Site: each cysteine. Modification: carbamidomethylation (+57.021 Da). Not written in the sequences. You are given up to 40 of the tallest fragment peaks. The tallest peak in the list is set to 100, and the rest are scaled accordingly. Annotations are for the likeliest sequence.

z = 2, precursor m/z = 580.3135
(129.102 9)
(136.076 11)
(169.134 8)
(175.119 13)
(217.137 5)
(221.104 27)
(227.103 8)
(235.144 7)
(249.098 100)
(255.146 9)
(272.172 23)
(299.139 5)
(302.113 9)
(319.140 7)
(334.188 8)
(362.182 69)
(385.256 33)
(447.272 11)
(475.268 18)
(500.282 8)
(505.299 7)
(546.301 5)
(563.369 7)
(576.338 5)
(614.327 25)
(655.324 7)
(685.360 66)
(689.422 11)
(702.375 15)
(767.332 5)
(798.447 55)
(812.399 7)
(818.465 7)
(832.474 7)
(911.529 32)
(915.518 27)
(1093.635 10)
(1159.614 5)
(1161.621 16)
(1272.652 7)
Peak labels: y1 at 175.119; a2 at 221.104; b2 at 249.098; y2-NH3 at 255.146; y2 at 272.172; a3 at 334.188; b3 at 362.182; y3 at 385.256; a4 at 447.272; b4 at 475.268; y4 at 500.282; b5 at 546.301; y5 at 614.327; y6 at 685.360; y7 at 798.447; y8 at 911.529; p at 1159.614
Putative peptide: (pyro)-QHLLANDIPR (very high, 99%)
Formula: C51H82N16O15 | Calculated mass: 1158.6146 Da | Share of listed intensity explained: 71% | Backbone bonds with an ion: 8 of 9 | Stretches of unproven order: Q1-H2

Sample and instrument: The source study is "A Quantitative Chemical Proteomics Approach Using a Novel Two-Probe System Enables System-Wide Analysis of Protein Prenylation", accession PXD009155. Species in the dataset: Homo sapiens and Mus musculus. Peptides were generated by digestion with trypsin. Note that the instrument was Q Exactive.